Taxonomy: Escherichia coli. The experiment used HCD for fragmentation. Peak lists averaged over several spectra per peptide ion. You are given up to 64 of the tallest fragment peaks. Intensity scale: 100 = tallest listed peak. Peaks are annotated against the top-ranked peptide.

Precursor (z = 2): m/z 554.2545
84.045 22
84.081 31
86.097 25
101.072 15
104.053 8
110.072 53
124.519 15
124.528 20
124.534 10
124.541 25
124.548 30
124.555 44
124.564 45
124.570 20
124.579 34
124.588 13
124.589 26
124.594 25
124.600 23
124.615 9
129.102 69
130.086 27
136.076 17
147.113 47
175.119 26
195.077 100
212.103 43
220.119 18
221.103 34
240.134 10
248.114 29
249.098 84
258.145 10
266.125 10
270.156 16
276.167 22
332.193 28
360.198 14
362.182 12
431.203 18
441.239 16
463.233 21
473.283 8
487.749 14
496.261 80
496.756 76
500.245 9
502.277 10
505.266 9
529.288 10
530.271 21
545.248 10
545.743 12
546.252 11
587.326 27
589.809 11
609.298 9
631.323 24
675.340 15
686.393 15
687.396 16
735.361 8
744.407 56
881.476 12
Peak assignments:
y1 +K	147.113
y3 +GQ	332.193
y4 +M	463.233
b2 +QH	266.125
y1-18	129.102
y1-17	130.086
y2-17	258.145
y6-98	631.323
y7-98	744.407
y8-98	881.476
y8-98^2+	441.239
b2-18	248.114
b2-17	249.098
b3-17	362.182
b7-98	735.361
a1	101.072
parent-98^2+	505.266
parent-18^2+	545.248
parent-17^2+	545.743
imm Q-17	84.045
imm K-17	84.081
imm L/I	86.097
imm M	104.053
imm H	110.072
parent-17^2+ isotope	546.252
Shortlist:
  QHLS(+79.97)VMGQK: 99%
Chemical formula: C43H75N14O16PS
Explained intensity: 40%
Bonds covered: 4 of 8
Organism: Escherichia coli